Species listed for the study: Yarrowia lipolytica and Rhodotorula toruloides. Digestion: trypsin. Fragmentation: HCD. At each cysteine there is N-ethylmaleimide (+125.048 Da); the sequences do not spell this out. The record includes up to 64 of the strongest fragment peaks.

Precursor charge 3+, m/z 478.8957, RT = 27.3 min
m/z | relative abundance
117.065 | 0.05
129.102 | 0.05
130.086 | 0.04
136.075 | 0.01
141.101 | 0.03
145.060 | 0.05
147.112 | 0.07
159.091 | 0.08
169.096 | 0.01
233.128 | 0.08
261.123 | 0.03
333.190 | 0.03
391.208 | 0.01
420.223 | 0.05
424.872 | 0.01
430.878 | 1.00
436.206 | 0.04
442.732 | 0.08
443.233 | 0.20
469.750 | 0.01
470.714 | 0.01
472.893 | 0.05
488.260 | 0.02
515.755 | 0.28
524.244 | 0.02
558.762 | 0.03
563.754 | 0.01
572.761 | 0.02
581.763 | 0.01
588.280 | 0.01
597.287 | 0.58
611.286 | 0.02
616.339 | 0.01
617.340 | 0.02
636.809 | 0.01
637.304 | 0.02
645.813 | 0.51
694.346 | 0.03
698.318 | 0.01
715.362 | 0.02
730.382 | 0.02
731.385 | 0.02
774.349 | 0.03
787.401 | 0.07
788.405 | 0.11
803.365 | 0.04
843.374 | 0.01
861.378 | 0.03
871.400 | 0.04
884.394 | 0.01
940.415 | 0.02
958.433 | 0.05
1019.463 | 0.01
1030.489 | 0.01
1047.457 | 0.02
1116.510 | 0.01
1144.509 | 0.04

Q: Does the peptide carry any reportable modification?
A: No modification to report.

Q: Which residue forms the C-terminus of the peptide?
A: Lysine, symbol K.

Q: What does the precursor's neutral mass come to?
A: 1433.665 Da. Working: subtract the proton mass 1.00728 from the m/z, then multiply by 3.

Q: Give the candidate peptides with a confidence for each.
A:
1. GSPYARPGNDSWK (99%)

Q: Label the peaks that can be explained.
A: 117.065 is a2; 129.102 is y1-H2O; 130.086 is y1-NH3; 136.075 is immonium Y; 145.060 is b2; 147.112 is y1; 159.091 is immonium W; 233.128 is internal-PY-CO; 261.123 is internal-PY; 333.190 is y2; 391.208 is internal-YAR; 420.223 is y3; 430.878 is y11+++; 472.893 is prec-H2O+++; 488.260 is internal-PYAR; 515.755 is y9++; 588.280 is y10-H2O++; 597.287 is y10++; 636.809 is y11-H2O++; 637.304 is y11-NH3++; 645.813 is y11++; 803.365 is y7